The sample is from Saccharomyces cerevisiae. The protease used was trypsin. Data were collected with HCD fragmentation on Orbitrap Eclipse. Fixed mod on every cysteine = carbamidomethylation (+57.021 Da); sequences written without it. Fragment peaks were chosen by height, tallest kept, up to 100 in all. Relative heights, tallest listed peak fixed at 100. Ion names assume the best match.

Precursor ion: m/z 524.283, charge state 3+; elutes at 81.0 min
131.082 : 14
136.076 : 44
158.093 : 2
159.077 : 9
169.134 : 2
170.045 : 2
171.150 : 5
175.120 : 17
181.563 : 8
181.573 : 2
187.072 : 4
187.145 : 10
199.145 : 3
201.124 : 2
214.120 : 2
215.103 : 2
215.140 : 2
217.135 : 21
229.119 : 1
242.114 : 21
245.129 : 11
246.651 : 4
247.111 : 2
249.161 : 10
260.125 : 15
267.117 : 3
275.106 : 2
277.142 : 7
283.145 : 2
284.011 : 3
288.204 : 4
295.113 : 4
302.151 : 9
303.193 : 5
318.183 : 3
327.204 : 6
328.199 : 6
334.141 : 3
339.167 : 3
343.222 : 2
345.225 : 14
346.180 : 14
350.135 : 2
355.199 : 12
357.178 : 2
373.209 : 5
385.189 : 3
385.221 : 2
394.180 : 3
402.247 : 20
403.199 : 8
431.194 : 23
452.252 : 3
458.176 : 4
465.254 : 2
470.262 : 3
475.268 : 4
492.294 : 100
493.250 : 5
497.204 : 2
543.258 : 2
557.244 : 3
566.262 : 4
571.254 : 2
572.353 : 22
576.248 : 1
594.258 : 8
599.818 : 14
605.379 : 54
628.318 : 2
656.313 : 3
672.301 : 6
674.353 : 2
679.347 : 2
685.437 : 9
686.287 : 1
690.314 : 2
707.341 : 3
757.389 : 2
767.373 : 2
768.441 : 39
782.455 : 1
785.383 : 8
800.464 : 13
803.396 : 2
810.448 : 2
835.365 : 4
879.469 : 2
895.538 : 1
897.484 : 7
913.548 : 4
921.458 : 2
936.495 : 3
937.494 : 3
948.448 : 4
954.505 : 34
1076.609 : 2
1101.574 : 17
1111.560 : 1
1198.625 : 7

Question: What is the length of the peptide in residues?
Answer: Residues: 13.

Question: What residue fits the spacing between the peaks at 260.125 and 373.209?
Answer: A gap of 113.084 fits leucine or isoleucine (L/I), residue mass 113.084.

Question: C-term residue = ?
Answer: That is arginine (R).

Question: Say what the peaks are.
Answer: 175.12 = y1 | 345.23 = y2 | 492.29 = y3 | 246.65 = y3^2 | 605.38 = y4 | 303.19 = y4^2 | 768.44 = y5 | 897.48 = y6 | 954.51 = y7 | 1101.57 = y8 | 1198.63 = y9 | 599.82 = y9^2 | 159.08 = b2 | 260.13 = b3 | 373.21 = b4 | 470.26 = b5 | 674.35 = b7 | 803.40 = b8 | 158.09 = y1-NH3 | 328.20 = y2-NH3 | 475.27 = y3-NH3 | 879.47 = y6-H2O | 936.50 = y7-H2O | 242.11 = b3-H2O | 355.20 = b4-H2O | 452.25 = b5-H2O | 785.38 = b8-H2O | 948.45 = b9-H2O | 131.08 = a2 | 187.07 = internal GE | 187.15 = internal TI-CO | 215.14 = internal TI | 217.14 = internal PF-CO | 245.13 = internal PF | 302.15 = internal PFG | 318.18 = internal FK(ac) | 334.14 = internal FGE | 350.14 = internal GEY | 431.19 = internal PFGE | 497.20 = internal FGEY | 594.26 = internal PFGEY | 707.34 = internal PFGEYI | 136.08 = imm(Y) | 937.49 = y7-H2O 13C

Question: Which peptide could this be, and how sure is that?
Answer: {"SATIPFGEYIFK(ac)R": "confident, 99%"}

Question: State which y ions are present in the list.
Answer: y1, y2, y3, y4, y5, y6, y7, y8 and y9.

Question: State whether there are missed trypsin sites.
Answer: No.

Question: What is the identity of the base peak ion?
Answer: Ion y3 is the peak at m/z 492.294: the last 3 residues (FKR), charge 1+.

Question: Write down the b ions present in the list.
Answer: b2, b3, b4, b5, b7 and b8.